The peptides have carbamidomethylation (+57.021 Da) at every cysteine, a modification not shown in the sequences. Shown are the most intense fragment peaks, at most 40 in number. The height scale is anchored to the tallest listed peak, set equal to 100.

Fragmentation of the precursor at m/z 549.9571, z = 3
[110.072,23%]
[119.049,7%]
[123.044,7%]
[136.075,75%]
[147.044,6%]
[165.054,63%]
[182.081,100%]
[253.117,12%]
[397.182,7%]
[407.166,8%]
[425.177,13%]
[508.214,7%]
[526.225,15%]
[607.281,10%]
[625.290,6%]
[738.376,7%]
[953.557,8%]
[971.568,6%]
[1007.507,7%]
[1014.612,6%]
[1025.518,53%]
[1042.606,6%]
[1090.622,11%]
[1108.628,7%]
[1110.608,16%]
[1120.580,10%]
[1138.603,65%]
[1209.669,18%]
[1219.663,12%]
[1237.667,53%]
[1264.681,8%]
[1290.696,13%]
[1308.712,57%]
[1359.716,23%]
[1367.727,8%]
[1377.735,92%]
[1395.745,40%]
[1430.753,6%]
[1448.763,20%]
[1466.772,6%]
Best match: [Acetyl]-ASSHTVLMRLVASAY - 0.99
Chemical formula: C72H118N20O22S
Mass error: +2.7 ppm
Backbone bonds with an ion: 10 of 14
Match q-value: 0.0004
Source protein: 3'(2'),5'-bisphosphate nucleotidase 1 (Bpnt1, Q9Z0S1)
Measured neutral mass: 1646.849 Da
Residues whose order the peaks leave open: A1-H4, M8-R9
Fragment annotation:
[110.072,23%] "imm. H"
[119.049,7%] "?"
[123.044,7%] "?"
[136.075,75%] "imm. Y"
[147.044,6%] "?"
[165.054,63%] "?"
[182.081,100%] "y1"
[253.117,12%] "y2"
[397.182,7%] "a4"
[407.166,8%] "b4-18"
[425.177,13%] "b4"
[508.214,7%] "b5-18"
[526.225,15%] "b5"
[607.281,10%] "b6-18"
[625.290,6%] "b6"
[738.376,7%] "b7"
[953.557,8%] "?"
[971.568,6%] "?"
[1007.507,7%] "b9-18"
[1014.612,6%] "?"
[1025.518,53%] "b9"
[1042.606,6%] "?"
[1090.622,11%] "?"
[1108.628,7%] "?"
[1110.608,16%] "a10"
[1120.580,10%] "?"
[1138.603,65%] "b10"
[1209.669,18%] "a11"
[1219.663,12%] "b11-18"
[1237.667,53%] "b11"
[1264.681,8%] "?"
[1290.696,13%] "b12-18"
[1308.712,57%] "b12"
[1359.716,23%] "?"
[1367.727,8%] "?"
[1377.735,92%] "b13-18"
[1395.745,40%] "b13"
[1430.753,6%] "y13-17"
[1448.763,20%] "b14-18"
[1466.772,6%] "b14"

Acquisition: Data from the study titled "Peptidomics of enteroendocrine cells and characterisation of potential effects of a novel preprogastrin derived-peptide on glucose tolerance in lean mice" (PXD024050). The analysed material came from Mus musculus. No protease was added before measurement. Spectra were acquired on Q Exactive.